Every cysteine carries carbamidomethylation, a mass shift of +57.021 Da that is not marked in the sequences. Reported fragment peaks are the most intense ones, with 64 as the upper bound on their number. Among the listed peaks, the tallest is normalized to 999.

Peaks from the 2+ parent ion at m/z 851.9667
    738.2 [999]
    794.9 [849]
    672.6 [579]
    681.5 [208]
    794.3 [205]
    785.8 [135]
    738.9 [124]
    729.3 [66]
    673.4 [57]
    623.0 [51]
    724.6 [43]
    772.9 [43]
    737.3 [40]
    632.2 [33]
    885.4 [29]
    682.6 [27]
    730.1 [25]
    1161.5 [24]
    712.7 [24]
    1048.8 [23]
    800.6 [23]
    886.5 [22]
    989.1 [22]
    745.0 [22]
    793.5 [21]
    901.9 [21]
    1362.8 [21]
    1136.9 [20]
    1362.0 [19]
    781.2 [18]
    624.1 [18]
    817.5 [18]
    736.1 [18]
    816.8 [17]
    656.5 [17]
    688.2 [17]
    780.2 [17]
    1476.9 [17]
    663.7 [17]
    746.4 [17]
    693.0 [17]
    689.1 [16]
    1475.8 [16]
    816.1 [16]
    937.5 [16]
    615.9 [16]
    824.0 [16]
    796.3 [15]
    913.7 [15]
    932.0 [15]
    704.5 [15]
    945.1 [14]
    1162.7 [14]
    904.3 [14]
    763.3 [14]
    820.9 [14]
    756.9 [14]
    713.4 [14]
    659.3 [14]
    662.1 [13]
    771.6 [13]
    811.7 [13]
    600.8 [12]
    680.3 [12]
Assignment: DDAEKNVIYLTVLIP
Conf.: 99%
Elemental formula: C78H127N17O25 | Precursor mass error: -0.0 ppm | Matched intensity: 53% | Bond coverage: 6 of 14 | Protein match: Protein wos2 (wos2, Q11118) | Order not shown by the fragments: A3-I8, T11-V12, I14-P15
Ions assigned:
    738.2 [999] b13^2
    794.9 [849] ?
    672.6 [579] b12-18^2
    681.5 [208] b12^2
    794.3 [205] y14^2 or b14^2
    785.8 [135] y14-18^2 or b14-18^2
    738.9 [124] ?
    729.3 [66] ?
    673.4 [57] ?
    623.0 [51] ?
    724.6 [43] ?
    772.9 [43] ?
    737.3 [40] y13^2
    632.2 [33] ?
    885.4 [29] b8
    682.6 [27] ?
    730.1 [25] ?
    1161.5 [24] b10
    712.7 [24] ?
    1048.8 [23] b9
    800.6 [23] y7-18
    886.5 [22] ?
    989.1 [22] ?
    745.0 [22] ?
    793.5 [21] ?
    901.9 [21] ?
    1362.8 [21] ?
    1136.9 [20] ?
    1362.0 [19] ?
    781.2 [18] ?
    624.1 [18] ?
    817.5 [18] ?
    736.1 [18] ?
    816.8 [17] ?
    656.5 [17] ?
    688.2 [17] ?
    780.2 [17] ?
    1476.9 [17] ?
    663.7 [17] ?
    746.4 [17] ?
    693.0 [17] ?
    689.1 [16] ?
    1475.8 [16] ?
    816.1 [16] ?
    937.5 [16] ?
    615.9 [16] ?
    824.0 [16] ?
    796.3 [15] ?
    913.7 [15] ?
    932.0 [15] ?
    704.5 [15] ?
    945.1 [14] ?
    1162.7 [14] b10 M+1
    904.3 [14] ?
    763.3 [14] ?
    820.9 [14] ?
    756.9 [14] ?
    713.4 [14] ?
    659.3 [14] ?
    662.1 [13] ?
    771.6 [13] ?
    811.7 [13] ?
    600.8 [12] ?
    680.3 [12] ?

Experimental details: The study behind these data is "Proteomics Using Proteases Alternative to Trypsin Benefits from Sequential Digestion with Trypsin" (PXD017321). Sample species: Schizosaccharomyces pombe OY26. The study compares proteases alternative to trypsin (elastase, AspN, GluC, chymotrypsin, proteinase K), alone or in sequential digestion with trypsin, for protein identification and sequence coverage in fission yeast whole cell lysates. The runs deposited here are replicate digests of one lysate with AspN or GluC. Sample conditions: strain: oy26; material: whole cell lysate; extract: in-gel digest with AspN. Cleavage enzyme: Asp-N. Fragmentation by CID; spectra measured on LTQ Orbitrap Elite. Expect fragment mass errors of up to 0.5 m/z.